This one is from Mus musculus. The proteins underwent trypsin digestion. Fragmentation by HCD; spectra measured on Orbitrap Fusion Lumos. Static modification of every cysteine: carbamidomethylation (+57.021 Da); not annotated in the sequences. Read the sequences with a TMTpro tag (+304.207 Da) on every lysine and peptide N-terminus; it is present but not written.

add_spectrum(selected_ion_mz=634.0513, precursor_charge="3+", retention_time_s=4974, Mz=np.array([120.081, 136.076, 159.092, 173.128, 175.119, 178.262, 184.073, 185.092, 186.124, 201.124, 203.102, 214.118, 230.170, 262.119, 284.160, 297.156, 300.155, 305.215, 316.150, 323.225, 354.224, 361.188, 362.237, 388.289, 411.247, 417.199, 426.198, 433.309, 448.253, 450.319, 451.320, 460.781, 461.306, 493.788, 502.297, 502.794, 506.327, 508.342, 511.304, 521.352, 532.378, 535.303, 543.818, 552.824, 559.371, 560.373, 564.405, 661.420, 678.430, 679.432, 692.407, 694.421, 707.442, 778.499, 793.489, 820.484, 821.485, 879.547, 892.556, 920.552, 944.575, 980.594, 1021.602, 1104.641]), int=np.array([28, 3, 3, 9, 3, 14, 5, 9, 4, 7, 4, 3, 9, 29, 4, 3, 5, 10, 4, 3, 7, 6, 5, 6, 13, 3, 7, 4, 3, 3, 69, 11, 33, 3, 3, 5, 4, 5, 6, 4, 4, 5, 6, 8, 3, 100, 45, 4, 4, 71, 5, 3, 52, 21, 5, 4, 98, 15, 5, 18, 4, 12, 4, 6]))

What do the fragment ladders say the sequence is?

The 3+ precursor ion, m/z 634.0513, has neutral mass 1899.132 Da.

For the y series, read from the C-terminus and start from water plus a proton (19.018):
y1 451.320: +432.302 = K(+304.21)
y2 564.405: +113.085 = L/I
y3 679.432: +115.027 = D
y4 778.499: +99.067 = V
y5 879.547: +101.048 = T
y6 980.594: +101.047 = T
Subtract the last y ion from the whole peptide (MH+): 919.55 = a gap, left open

b ladder as read from the N-terminus, with a proton (1.007) as the base:
b1 362.237: +361.230 = G with the terminal +304.21
b2 461.306: +99.069 = V
b3 560.373: +99.067 = V
b4 707.442: +147.069 = F
b5 821.485: +114.043 = N
b6 920.552: +99.067 = V
b7 1021.602: +101.050 = T

It matches GVVFNVTTVDLK, which is 1899.133 Da by calculation. The steps do not tell L from I, so the letters chosen there are not shown by the ladders.

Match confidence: 0.99
Interpreted peaks: 120.081: imm(F), 173.128: internal VT-CO, 185.092: internal TT-H2O, 186.124: internal NV-CO, 201.124: internal VT, 203.102: internal TT, 214.118: internal NV, 262.119: internal FN, 305.215: cleaved tag, 316.150: internal TVD, 361.188: internal VFN, 362.237: b1, 417.199: internal TTVD, 433.309: a2, 451.320: y1, 461.306: b2, 532.378: a3, 560.373: b3, 564.405: y2, 661.420: y3-H2O, 679.432: y3, 707.442: b4, 778.499: y4, 793.489: a5, 821.485: b5, 879.547: y5, 892.556: a6, 920.552: b6, 980.594: y6, 1021.602: b7, 1104.641: b8-H2O